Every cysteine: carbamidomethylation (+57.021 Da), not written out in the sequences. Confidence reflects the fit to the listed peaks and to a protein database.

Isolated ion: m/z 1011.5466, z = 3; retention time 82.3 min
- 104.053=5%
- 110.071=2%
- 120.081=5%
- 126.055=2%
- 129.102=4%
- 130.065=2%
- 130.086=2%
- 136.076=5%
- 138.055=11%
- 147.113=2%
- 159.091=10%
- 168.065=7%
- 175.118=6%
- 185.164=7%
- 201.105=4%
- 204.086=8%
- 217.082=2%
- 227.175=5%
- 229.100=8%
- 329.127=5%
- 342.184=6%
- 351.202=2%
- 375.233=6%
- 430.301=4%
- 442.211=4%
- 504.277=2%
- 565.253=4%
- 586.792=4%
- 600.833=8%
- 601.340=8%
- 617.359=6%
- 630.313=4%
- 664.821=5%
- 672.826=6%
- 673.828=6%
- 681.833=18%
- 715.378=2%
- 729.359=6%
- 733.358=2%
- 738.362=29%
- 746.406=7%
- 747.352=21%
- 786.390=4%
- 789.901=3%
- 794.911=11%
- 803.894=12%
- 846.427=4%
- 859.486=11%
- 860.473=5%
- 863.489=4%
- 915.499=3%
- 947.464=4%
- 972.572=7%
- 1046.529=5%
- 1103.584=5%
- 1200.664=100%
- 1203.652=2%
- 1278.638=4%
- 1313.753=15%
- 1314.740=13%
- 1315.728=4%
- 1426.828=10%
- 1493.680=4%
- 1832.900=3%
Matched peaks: 175.118 = y1 +R | 375.233 = y3 +TV | 504.277 = y4 +E | 617.359 = y5 +L | 746.406 = y6 +E | 859.486 = y7 +L | 972.572 = y8 +L | 1200.664 = y10 +PM | 600.833 = y10^2 | 1313.753 = y11 +L | 1426.828 = y12 +L | 229.100 = b2 +MP | 565.253 = b5 +AQH | 846.427 = b8 +PLA | 947.464 = b9 +T | 747.352 = b15^2 | 803.894 = b16^2 +I | 586.792 = b12-H2O^2 | 630.313 = b13-H2O^2 | 673.828 = b14-H2O^2 | 201.105 = a2 | 217.082 = internal-SE | 227.175 = internal-IL | 342.184 = internal-LPM | 104.053 = M immonium | 110.071 = H immonium | 601.340 = y10^2+i
Putative peptide: MPAQHPLATVGSSSEILLPMLLELETVR (99%)
Mods: none; Precursor error: +3.1 ppm; Taxon: Homo sapiens; Measured neutral mass: 3031.618 Da; Order not shown by the fragments: M1-P2, A3-H5, P6-A8, V10-E15, P19-M20, T26-V27

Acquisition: The origin of the sample is Homo sapiens. Conditions of this sample: material: ejaculated spermatozoa. enzyme=trypsin. Fragmented by HCD.